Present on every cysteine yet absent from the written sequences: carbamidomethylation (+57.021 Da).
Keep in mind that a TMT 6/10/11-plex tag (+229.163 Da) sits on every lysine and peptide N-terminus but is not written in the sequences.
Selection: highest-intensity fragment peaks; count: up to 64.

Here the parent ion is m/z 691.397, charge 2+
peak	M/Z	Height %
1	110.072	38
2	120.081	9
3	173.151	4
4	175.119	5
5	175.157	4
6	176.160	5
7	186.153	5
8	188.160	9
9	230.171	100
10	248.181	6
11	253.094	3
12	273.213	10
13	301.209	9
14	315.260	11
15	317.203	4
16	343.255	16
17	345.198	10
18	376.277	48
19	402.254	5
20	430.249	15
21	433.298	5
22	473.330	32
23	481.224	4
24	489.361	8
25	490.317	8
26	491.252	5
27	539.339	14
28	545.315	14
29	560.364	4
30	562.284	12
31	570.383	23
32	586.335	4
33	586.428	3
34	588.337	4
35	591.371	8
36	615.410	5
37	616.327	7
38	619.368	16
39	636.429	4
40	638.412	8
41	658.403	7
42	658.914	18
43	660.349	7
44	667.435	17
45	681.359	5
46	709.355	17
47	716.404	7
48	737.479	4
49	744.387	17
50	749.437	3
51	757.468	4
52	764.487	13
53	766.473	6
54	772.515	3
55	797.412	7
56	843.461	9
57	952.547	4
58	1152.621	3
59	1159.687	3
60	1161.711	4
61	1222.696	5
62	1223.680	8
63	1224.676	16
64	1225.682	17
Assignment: AEWQVYK - near certain
Bond coverage: 6 of 6
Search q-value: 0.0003
Species: Homo sapiens
Assigned peaks: 376.277 -> y1; 539.339 -> y2; 638.412 -> y3; 766.473 -> y4; 952.547 -> y5; 301.209 -> b1; 430.249 -> b2; 616.327 -> b3; 744.387 -> b4; 843.461 -> b5; 749.437 -> y4-NH3; 273.213 -> a1; 402.254 -> a2; 588.337 -> a3; 230.171 -> whole tag
Probable second peptide in the scan: IFEPPPPK (2+), giving 473.330 -> y2; 570.383 -> y3; 619.368 -> b3; 667.435 -> y4; 764.487 -> y5

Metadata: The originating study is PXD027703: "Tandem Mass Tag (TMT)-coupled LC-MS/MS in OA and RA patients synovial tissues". Organism(s): Homo sapiens. Enzyme used for proteolysis: trypsin. How were the spectra acquired? On Q Exactive, using HCD.